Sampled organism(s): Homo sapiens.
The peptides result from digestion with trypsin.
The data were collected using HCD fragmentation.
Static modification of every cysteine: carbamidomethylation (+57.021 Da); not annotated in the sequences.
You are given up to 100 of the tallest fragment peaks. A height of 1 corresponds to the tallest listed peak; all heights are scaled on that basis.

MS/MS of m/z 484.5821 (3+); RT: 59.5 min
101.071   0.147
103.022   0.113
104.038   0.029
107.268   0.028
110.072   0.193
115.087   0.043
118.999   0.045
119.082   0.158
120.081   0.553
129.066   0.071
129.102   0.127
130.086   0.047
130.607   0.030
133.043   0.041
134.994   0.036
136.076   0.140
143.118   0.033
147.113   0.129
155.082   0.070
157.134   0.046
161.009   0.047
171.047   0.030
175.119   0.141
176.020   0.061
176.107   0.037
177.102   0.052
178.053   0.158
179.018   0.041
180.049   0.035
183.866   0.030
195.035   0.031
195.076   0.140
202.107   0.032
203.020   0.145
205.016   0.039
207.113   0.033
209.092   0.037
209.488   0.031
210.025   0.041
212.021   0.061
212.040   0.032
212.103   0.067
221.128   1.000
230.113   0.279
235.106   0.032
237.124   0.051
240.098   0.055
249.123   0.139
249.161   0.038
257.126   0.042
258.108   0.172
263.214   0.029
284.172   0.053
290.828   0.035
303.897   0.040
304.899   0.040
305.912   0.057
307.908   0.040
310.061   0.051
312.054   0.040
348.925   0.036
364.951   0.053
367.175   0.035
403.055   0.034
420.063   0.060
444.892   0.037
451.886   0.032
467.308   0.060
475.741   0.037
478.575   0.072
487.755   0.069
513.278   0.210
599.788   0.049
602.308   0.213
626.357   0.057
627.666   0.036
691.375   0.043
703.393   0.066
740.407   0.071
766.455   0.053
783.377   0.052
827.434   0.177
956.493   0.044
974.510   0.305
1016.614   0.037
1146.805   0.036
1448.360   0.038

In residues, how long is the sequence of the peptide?
12 amino acid residues.

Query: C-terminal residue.
Residue: lysine (K).

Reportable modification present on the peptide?
No modifications to list.

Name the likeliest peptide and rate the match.
TFTQFSNLTQHK, high

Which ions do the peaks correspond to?
  221.128 a2
  120.081 immonium F
  974.510 y8
  230.113 int. TQ
  602.308 y10(2+)
  513.278 y4
  110.072 immonium H
  827.434 y7
  101.071 immonium Q
  249.123 b2
  147.113 y1
  129.102 y1-H2O
  478.575 p-H2O(3+)
  740.407 y6
  487.755 y8(2+)
  212.103 int. TQ-H2O
  626.357 y5
  284.172 y2
  130.086 y1-NH3
  956.493 y8-H2O
  207.113 int. FS-CO
  235.106 int. FS